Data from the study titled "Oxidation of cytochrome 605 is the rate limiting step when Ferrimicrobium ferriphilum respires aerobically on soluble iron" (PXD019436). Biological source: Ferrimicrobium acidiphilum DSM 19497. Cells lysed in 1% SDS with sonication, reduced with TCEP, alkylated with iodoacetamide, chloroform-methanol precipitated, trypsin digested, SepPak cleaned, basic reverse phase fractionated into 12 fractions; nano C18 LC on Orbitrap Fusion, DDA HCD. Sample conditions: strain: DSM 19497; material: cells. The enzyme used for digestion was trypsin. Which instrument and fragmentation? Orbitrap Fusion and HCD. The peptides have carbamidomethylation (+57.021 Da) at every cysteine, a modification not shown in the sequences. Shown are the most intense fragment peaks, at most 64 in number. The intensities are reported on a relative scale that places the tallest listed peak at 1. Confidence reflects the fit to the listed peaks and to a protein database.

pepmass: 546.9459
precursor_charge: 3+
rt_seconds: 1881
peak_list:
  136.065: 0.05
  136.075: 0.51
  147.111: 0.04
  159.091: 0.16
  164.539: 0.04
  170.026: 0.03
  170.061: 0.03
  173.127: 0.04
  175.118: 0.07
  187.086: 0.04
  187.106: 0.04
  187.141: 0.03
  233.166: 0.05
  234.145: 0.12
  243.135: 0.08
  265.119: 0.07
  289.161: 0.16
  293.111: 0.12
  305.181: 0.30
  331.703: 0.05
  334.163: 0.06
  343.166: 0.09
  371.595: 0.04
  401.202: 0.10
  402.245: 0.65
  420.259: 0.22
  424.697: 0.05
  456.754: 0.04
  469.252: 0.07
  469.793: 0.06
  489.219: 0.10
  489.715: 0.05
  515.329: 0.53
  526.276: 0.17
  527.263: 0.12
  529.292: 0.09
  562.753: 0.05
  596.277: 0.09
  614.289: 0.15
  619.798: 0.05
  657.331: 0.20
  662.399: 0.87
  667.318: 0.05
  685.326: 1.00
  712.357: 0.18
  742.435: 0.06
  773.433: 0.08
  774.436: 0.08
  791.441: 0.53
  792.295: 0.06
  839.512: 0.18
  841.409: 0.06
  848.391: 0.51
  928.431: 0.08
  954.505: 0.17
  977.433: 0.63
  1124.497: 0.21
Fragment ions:
- 175.118: y1
- 289.161: y2
- 402.245: y3
- 515.329: y4
- 662.399: y5
- 331.703: y5^2
- 791.441: y6
- 954.505: y7
- 614.289: b6
- 685.326: b7
- 343.166: b7^2
- 848.391: b8
- 424.697: b8^2
- 977.433: b9
- 489.219: b9^2
- 1124.497: b10
- 562.753: b10^2
- 773.433: y6-H2O
- 596.277: b6-H2O
- 667.318: b7-H2O
- 334.163: b7-H2O^2
- 657.331: a7
- 265.119: int(YE-CO)
- 293.111: int(YE)
- 136.075: imm. Y
Proposed peptides:
1) RPSGQ[Deamidated]SAYEFLLNR: 95%
Mods: deamidation on Q5
Calculated mass: 1637.8162 Da
Mass error: -0.2 ppm
Bond coverage: 8 of 13
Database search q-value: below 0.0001
Protein match: cysteine-S-conjugate beta-lyase (patB, A0A0D8FX10)
Protein positions: 332-345
Taxon: Ferrimicrobium acidiphilum